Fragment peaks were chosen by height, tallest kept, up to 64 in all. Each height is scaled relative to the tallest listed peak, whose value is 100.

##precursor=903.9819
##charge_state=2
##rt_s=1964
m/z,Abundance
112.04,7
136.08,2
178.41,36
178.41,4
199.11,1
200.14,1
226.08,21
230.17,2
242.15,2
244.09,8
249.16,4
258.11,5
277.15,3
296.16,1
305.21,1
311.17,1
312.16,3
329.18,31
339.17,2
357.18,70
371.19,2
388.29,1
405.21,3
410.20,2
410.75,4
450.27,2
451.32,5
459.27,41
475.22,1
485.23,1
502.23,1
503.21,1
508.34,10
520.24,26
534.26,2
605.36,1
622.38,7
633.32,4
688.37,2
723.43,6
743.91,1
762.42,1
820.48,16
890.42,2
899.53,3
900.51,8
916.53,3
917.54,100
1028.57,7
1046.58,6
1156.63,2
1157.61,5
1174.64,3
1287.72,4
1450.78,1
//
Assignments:
451.32 → y_1 +K[+304.2071]
508.34 → y_2 +G
622.38 → y_3 +N
723.43 → y_4 +T
820.48 → y_5 +P
917.54 → y_6 +P
459.27 → y_6 2+
1046.58 → y_7 +E
1174.64 → y_8 +Q
1287.72 → y_9 +I
1450.78 → y_10 +Y
244.09 → b_2 +[+42.0106]-SN
357.18 → b_3 +I
520.24 → b_4 +Y
633.32 → b_5 +I
890.42 → b_7 +QE
605.36 → y_3-NH3
899.53 → y_6-H2O
900.51 → y_6-NH3
450.27 → y_6-H2O 2+
1028.57 → y_7-H2O
1156.63 → y_8-H2O
1157.61 → y_8-NH3
226.08 → b_2-H2O
339.17 → b_3-H2O
502.23 → b_4-H2O
503.21 → b_4-NH3
329.18 → a_3
199.11 → internal PT
242.15 → internal IQ
249.16 → internal IY-CO
258.11 → internal QE
277.15 → internal IY
296.16 → internal PPT
371.19 → internal IQE
405.21 → internal YIQ
410.20 → internal PPTN
534.26 → internal YIQE
136.08 → imm(Y)
305.21 → intact tag
Top candidate: [+42.0106]-SNIYIQEPPTNGK[+304.2071] - firm, 99%
Mods: acetylation on the N-terminus and a TMTpro tag on K13
Molecular formula: C74[13C]7H128N18[15N]2O26
Error: +0.5 ppm
Bond coverage: 11 of 12
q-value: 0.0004
From protein: Spliceosome-associated protein CWC27 homolog (CWC27, Q6UX04)
Taxon: Homo sapiens
Order taken from the database: S1-N2

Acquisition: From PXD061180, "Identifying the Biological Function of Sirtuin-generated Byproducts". Derived from Homo sapiens. Experimental condition: strain: HCT116; material: cell lysate; extract: soluble fraction after 48-58 °C heat gradient; multiplexed treatments: water control, O-acetyl-ADP-ribose, ADP-ribose, nicotinamide, NAD, AMP (1 mM each). The peptides result from digestion with trypsin. Peptides were fragmented with HCD and the spectra were recorded on Orbitrap Fusion Lumos.